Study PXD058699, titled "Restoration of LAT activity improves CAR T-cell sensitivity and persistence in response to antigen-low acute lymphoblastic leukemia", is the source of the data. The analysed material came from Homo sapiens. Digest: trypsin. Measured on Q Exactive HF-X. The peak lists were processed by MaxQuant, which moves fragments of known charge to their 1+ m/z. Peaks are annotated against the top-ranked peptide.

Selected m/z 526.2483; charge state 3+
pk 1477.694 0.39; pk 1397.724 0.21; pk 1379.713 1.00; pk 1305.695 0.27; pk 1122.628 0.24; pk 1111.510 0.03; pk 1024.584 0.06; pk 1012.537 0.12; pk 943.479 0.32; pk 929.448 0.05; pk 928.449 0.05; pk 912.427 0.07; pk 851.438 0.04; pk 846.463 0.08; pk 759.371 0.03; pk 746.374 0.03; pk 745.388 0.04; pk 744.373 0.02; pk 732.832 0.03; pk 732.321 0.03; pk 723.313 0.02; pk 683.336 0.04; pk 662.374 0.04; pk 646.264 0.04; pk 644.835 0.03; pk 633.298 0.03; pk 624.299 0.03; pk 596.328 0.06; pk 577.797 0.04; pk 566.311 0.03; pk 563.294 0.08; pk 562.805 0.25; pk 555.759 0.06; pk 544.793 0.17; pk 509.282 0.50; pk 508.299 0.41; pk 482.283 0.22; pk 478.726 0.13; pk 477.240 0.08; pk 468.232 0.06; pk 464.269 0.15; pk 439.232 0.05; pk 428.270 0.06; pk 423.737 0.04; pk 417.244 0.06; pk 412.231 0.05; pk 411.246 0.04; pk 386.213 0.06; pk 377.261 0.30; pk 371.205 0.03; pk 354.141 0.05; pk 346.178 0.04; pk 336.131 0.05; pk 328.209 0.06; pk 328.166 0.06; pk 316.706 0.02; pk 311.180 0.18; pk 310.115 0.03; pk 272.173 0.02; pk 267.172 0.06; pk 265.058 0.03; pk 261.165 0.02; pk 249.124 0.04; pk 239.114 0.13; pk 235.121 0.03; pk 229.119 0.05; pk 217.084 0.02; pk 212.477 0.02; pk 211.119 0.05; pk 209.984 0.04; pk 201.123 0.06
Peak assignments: 662.374 is y6 | 846.463 is y8 +PS | 423.737 is y8^2 | 555.759 is y10^2 +PS(+79.97) | 624.299 is y11^2 +H | 732.321 is y13^2 +DT | 229.119 is b2 +ID | 508.299 is y5-NH3 | 1012.537 is y10-H3PO4 | 683.336 is y13-H3PO4^2 | 723.313 is y13-H2O^2 | 633.298 is b6-H3PO4 | 201.123 is a2
Possible identities:
* IDTHPS(+79.97)PSHSSTVK(+4.03): favoured, 70%
* other: outside chance, 30%
Observed mass: 1575.723 Da